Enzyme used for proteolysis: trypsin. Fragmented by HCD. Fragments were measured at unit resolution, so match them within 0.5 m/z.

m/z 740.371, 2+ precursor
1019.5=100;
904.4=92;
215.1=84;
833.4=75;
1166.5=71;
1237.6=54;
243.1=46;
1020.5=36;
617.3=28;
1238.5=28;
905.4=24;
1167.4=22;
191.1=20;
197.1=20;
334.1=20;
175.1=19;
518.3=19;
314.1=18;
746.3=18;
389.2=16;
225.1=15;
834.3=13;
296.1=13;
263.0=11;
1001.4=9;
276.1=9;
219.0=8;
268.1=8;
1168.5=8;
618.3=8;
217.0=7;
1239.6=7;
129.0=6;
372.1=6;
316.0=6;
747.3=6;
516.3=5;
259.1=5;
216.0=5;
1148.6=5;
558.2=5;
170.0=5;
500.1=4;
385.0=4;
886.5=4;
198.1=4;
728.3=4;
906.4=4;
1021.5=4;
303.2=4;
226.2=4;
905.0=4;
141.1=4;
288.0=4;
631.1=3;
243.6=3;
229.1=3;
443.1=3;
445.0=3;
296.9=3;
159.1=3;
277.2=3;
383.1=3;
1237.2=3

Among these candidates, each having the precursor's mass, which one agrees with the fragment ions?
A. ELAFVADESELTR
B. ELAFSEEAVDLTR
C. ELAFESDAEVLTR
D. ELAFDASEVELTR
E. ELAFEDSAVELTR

ELAFDASEVELTR, candidate D. b and y ions with a match: 11 for A, 8 for B, 9 for C, 13 for D and 10 for E.

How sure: confident
Assigned peaks: 175.1 = y1, 215.1 = a2, 225.1 = b2-H2O, 243.1 = b2, 259.1 = y2-NH3, 276.1 = y2, 296.1 = b3-H2O, 314.1 = b3, 389.2 = y3, 443.1 = b4-H2O, 518.3 = y4, 558.2 = b5-H2O, 617.3 = y5, 618.3 = y5 13C, 728.3 = y6-H2O, 746.3 = y6, 747.3 = y6 13C, 833.4 = y7, 834.3 = y7 13C, 886.5 = y8-H2O, 904.4 = y8, 1001.4 = y9-H2O, 1019.5 = y9, 1020.5 = y9 13C, 1148.6 = y10-H2O, 1166.5 = y10, 1167.4 = y10 13C, 1237.6 = y11, 1238.5 = y11 13C